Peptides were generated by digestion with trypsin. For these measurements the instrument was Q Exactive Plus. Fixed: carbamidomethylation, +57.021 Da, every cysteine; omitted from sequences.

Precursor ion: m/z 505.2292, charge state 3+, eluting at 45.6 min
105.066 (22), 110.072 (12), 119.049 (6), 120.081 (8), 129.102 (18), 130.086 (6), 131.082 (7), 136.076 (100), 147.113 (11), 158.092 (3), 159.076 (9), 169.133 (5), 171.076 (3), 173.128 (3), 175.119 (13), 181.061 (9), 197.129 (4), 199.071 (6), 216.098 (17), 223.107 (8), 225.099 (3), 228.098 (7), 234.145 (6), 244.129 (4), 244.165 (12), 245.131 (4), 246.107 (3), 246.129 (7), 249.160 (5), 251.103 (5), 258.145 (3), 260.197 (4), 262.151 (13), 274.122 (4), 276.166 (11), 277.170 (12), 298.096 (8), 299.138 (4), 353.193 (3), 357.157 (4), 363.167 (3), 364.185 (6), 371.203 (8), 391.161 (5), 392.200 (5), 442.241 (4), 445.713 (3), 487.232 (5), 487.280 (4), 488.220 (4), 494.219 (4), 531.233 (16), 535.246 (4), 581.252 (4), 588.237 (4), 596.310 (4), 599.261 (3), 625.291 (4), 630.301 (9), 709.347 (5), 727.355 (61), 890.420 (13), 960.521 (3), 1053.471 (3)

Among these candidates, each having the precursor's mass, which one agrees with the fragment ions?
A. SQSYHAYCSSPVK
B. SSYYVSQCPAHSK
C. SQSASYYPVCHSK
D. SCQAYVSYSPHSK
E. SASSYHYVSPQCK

C fits best.

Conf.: very high
Peak labels: y1+ = 147.113, y2+ = 234.145, y3+ = 371.203, y4+ = 531.233, y5+ = 630.301, y6+ = 727.355, y6++ = 364.185, y7+ = 890.420, y7++ = 445.713, b2+ = 216.098, y1-H2O+ = 129.102, y1-NH3+ = 130.086, y3-H2O+ = 353.193, y6-H2O+ = 709.347, b2-NH3+ = 199.071, int SA-CO = 131.082, int SA = 159.076, int PV-CO = 169.133, int PV = 197.129, int SY-CO = 223.107, int HS = 225.099, int SAS-H2O = 228.098, int SAS = 246.107, int SY = 251.103, int CH = 298.096, int PVC = 357.157, int PVCH = 494.219, int PVCHS = 581.252, imm H = 110.072, imm Y = 136.076